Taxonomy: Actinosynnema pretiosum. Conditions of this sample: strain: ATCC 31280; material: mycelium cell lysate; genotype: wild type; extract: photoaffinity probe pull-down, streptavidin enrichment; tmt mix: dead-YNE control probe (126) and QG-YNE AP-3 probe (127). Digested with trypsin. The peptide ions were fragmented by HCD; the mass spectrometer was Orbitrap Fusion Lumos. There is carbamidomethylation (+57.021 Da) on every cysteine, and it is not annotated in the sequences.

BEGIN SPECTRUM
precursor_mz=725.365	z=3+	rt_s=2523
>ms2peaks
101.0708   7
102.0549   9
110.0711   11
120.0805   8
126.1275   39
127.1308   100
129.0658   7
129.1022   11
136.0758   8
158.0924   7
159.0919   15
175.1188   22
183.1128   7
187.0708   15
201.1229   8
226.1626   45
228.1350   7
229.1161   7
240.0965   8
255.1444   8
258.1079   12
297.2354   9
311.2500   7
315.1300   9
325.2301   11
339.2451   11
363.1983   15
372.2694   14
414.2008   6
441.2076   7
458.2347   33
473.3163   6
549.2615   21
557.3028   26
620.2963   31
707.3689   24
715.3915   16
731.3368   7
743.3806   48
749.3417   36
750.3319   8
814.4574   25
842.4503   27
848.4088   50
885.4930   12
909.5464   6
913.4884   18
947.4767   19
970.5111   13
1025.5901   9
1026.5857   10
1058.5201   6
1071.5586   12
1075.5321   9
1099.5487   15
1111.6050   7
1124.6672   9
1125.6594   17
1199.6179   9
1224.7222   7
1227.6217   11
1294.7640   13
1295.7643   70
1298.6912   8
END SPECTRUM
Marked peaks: y1 = 175.1188 | y3 = 363.1983 | y5 = 549.2615 | y6 = 620.2963 | y7 = 749.3417 | y8 = 848.4088 | y9 = 947.4767 | y10 = 1075.5321 | b4 = 458.2347 | b5 = 557.3028 | b6 = 743.3806 | b7 = 842.4503 | b8 = 913.4884 | b9 = 970.5111 | b10 = 1099.5487 | y1-17 = 158.0924 | y7-18 = 731.3368 | b2-17^2 = 120.0805 | b4-17 = 441.2076 | a6 = 715.3915 | a7 = 814.4574 | a8 = 885.4930 | a10 = 1071.5586 | internal-AG = 129.0658 | internal-GE = 187.0708 | internal-VE-28 = 201.1229 | internal-QV = 228.1350 | internal-VE = 229.1161 | internal-EQ-18 = 240.0965 | internal-EQ = 258.1079 | internal-GEQ = 315.1300 | internal-GEQV = 414.2008 | Q immonium = 101.0708 | E immonium = 102.0549 | W immonium = 159.0919
Match: RVSDVWVAGEQVVEAGESTR
Confidence: 0.99
Modified residues: none
Molecular formula: C92H148N28O33
Calculated monoisotopic mass: 2173.0764 Da
Share of listed intensity explained: 54%
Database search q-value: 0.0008
Source protein: Amidohydrolase family protein (KCV87_20860, A0AA45L359)
Location: 397-416
Species: Actinosynnema pretiosum
Residues whose order the peaks leave open: R1-D4, G16-E17, S18-T19